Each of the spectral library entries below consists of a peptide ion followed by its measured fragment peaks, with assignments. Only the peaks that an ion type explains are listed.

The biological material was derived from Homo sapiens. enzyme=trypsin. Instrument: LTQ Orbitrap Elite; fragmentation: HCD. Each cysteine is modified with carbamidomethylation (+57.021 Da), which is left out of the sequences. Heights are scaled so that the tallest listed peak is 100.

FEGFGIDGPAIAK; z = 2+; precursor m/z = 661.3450
120.081 100 [F immonium], 129.102 11 [y1-H2O+], 130.086 3 [y1-NH3+], 147.113 8 [y1+], 177.102 10 [GF-CO internal], 187.071 3 [EG internal], 200.139 2 [y2-H2O+], 201.123 2 [y2-NH3+],
205.098 5 [GF internal], 218.150 13 [y2+], 226.118 3 [GPA internal], 249.123 66 [a2+], 262.119 4 [GFG internal], 270.108 2 [DGP internal], 277.118 42 [b2+], 316.128 5 [b3-H2O+],
331.234 6 [y3+], 334.139 30 [b3+], 339.202 2 [GPAI internal], 341.145 7 [DGPA internal], 353.217 2 [PAIA internal], 499.324 9 [y5+], 514.285 2 [y11-H2O++], 556.344 40 [y6+],
671.370 35 [y7+], 784.454 9 [y8+], 841.476 45 [y9+], 988.543 7 [y10+], 1027.554 2 [y11-H2O+], 1045.568 38 [y11+], 1156.600 3 [y12-H2O+], 1174.600 3 [y12+]
Confidence: 0.99

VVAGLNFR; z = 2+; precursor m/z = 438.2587
120.080 6 [F immonium], 143.118 6 [VA-CO internal], 158.092 2 [y1-NH3+], 171.112 3 [VA internal], 171.149 51 [a2+], 175.119 6 [y1+], 199.144 16 [b2+], 228.134 1 [LN internal],
242.150 1 [AGL internal], 262.117 2 [NF internal], 305.160 2 [y2-NH3+], 322.185 2 [y2+], 356.193 2 [AGLN internal], 419.203 2 [y3-NH3+], 436.231 4 [y3+], 549.314 3 [y4+],
606.336 20 [y5+], 660.347 3 [y6-NH3+], 677.372 100 [y6+], 776.441 13 [y7+]
Confidence: 0.99

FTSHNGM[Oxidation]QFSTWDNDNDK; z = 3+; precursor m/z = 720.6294
120.081 100 [F immonium], 129.102 6 [y1-H2O+], 130.086 5 [y1-NH3+], 159.091 24 [W immonium], 221.128 13 [a2+], 249.122 9 [b2+], 262.140 5 [y2+], 376.182 9 [y3+],
396.162 8 [b7++], 445.166 5 [y7-NH3++], 460.191 6 [b8++], 587.255 6 [b5+], 588.232 5 [y5-NH3+], 605.250 21 [y5+], 627.241 4 [b6-NH3+], 644.269 14 [b6+],
727.317 5 [b7-CH4SO+], 773.299 4 [b7-H2O+], 791.307 21 [b7+], 855.372 7 [b8-CH4SO+], 889.327 4 [y7-NH3+], 902.343 6 [b8-NH3+], 906.359 32 [y7+], 919.369 21 [b8+],
1007.410 22 [y8+], 1048.441 5 [b9-H2O+], 1094.436 29 [y9+]
Confidence: 0.99

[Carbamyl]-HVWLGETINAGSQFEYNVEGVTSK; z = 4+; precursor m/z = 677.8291
120.080 57 [F immonium], 136.076 76 [Y immonium], 158.091 14 [NA-CO internal], 181.072 18 [b1+], 186.087 29 [NA internal], 234.145 25 [y2+], 278.112 13 [YN internal], 280.139 50 [b2+],
335.191 40 [y3+], 466.217 42 [b3+], 491.284 58 [y5+], 579.302 58 [b4+], 620.324 100 [y6+], 636.318 28 [b5+], 719.390 45 [y7+], 765.364 42 [b6+],
833.432 45 [y8+], 848.402 56 [b7-H2O+], 866.413 32 [b7+], 961.486 16 [b8-H2O+], 996.495 45 [y9+], 1125.547 25 [y10+], 1272.600 15 [y11+]
Confidence: 0.90